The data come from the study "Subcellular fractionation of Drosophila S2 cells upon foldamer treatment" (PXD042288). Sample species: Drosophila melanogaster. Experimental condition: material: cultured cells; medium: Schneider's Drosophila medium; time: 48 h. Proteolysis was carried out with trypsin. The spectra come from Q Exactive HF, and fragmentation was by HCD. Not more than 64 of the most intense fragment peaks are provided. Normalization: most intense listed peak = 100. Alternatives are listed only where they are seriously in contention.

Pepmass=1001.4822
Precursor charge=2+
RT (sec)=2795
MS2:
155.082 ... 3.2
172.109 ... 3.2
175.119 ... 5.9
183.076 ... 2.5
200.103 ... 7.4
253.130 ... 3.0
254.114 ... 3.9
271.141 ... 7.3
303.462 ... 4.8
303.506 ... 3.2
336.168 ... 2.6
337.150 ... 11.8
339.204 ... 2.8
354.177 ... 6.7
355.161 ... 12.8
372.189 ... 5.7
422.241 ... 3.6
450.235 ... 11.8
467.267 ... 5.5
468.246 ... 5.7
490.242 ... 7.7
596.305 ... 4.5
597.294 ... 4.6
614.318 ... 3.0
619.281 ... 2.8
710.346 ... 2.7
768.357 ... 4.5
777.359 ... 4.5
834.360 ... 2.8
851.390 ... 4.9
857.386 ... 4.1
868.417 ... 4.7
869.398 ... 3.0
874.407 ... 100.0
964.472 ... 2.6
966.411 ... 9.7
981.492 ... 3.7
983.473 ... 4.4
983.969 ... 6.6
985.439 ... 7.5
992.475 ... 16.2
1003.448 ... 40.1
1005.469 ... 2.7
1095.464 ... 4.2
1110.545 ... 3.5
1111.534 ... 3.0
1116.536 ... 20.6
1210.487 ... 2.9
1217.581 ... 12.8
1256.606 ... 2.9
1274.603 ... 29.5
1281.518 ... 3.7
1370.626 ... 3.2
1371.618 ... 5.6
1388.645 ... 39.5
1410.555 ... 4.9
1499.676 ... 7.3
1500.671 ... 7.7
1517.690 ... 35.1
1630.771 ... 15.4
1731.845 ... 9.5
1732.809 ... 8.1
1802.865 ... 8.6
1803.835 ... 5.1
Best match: QAATLENGTIEPGTEWER, near certain
PTMs: none
Theoretical neutral mass: 2000.9439 Da
Precursor mass error: +2.9 ppm
Explained intensity: 81%
Protein: Clathrin light chain (Clc, Q9VWA1)
Residues: 163-180
Order not fixed by the main ion series: Q1-A2, G13-T14, W16-E17
Explained peaks:
155.08: internal PG
172.11: a2
175.12: y1
183.08: b2-17
200.10: b2
253.13: b3-18
254.11: b3-17
271.14: b3
354.18: b4-18
355.16: b4-17
372.19: b4
467.27: b5-18
468.25: b5-17
490.24: y3
596.31: b6-18
597.29: b6-17
614.32: b6
619.28: y4
710.35: b7-18
768.36: b8-17
777.36: y6
857.39: y7-17
868.42: b9-18
869.40: b9-17
874.41: y7
981.49: b10-18
985.44: y8-18
992.48: prec-18^2
1003.45: y8
1110.55: b11-18
1111.53: b11-17
1116.54: y9
1217.58: y10
1256.61: y11-18
1274.60: y11
1370.63: y12-18
1371.62: y12-17
1388.65: y12
1499.68: y13-18
1500.67: y13-17
1517.69: y13
1630.77: y14
1802.87: y16